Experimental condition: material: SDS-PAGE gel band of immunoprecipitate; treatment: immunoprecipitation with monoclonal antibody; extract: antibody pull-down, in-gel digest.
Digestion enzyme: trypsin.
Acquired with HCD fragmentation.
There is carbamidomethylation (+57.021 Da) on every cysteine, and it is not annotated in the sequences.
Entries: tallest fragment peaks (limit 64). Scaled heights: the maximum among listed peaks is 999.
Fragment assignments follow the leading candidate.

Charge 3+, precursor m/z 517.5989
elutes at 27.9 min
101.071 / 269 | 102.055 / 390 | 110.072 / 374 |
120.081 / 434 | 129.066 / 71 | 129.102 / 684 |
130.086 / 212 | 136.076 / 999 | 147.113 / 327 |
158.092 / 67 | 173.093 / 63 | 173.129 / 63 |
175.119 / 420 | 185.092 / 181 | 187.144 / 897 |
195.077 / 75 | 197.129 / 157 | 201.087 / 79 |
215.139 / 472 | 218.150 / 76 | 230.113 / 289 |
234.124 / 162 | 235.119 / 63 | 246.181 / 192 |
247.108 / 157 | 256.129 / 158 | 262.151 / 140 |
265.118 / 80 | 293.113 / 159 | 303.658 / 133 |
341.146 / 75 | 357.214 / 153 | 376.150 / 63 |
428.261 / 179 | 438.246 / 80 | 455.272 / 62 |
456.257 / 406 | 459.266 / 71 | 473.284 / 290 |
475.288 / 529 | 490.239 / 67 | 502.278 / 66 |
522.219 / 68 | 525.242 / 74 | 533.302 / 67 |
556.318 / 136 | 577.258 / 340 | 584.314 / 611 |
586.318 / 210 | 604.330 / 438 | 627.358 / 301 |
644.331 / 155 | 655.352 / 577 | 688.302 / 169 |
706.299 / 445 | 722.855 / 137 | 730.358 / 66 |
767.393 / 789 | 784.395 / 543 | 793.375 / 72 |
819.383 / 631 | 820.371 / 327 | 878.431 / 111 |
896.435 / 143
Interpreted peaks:
  147.113 y1
  246.181 y2
  475.288 y4
  604.330 y5
  767.393 y6
  896.435 y7
  456.257 b4
  584.314 b5
  655.352 b6
  784.395 b7
  129.102 y1-H2O
  130.086 y1-NH3
  357.214 y3-NH3
  586.318 y5-H2O
  878.431 y7-H2O
  438.246 b4-H2O
  102.055 a1
  428.261 a4
  556.318 a5
  627.358 a6
  173.093 int. AE-CO
  201.087 int. AE
  230.113 int. TQ
  265.118 int. EY-CO
  293.113 int. EY
  455.272 int. RGLQ
  522.219 int. YETQ
  101.071 immonium Q
  136.076 immonium Y
Leading candidate: ERGLQAEYETQVK
Confidence in the match: 0.99
Precursor mass error: +0.8 ppm
Bonds covered: 8 of 12
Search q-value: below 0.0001
Precursor neutral mass: 1549.775 Da
Residues the ladder does not order: E1-L4, T10-Q11